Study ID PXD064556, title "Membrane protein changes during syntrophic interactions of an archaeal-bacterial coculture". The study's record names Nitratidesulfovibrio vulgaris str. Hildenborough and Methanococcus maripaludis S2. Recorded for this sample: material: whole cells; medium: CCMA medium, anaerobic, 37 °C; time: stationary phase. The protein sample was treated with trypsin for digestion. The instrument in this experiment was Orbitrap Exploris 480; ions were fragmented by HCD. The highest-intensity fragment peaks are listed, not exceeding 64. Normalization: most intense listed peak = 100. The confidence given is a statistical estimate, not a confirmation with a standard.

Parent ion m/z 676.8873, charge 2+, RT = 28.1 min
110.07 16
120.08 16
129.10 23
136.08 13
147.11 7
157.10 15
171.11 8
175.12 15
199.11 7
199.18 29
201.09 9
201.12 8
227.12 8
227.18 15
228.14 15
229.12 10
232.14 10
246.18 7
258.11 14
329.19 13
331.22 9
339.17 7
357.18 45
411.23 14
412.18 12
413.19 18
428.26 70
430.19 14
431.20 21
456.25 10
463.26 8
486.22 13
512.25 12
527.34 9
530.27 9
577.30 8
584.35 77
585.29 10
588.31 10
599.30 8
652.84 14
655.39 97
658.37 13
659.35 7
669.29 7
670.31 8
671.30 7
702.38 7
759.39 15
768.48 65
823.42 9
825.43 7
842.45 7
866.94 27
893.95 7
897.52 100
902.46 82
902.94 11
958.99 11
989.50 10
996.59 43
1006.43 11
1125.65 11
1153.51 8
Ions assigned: 175.12 = y(1) | 232.14 = y(2) | 428.26 = y(4) | 584.35 = y(6) | 655.39 = y(7) | 768.48 = y(8) | 897.52 = y(9) | 996.59 = y(10) | 157.10 = b(2) | 228.14 = b(3) | 357.18 = b(4) | 456.25 = b(5) | 585.29 = b(6) | 411.23 = y(4)-NH3 | 339.17 = b(4)-H2O | 129.10 = a(2) | 201.09 = int AE | 201.12 = int EV-CO | 229.12 = int EV | 258.11 = int GAE
Top candidate: VGAEVEIAGVPVGR
Probability: 0.99
Elemental formula: C59H101N17O19 | Precursor error: +10.4 ppm | Cleavages seen: 10 of 13 | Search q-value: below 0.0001 | Organism: Nitratidesulfovibrio vulgaris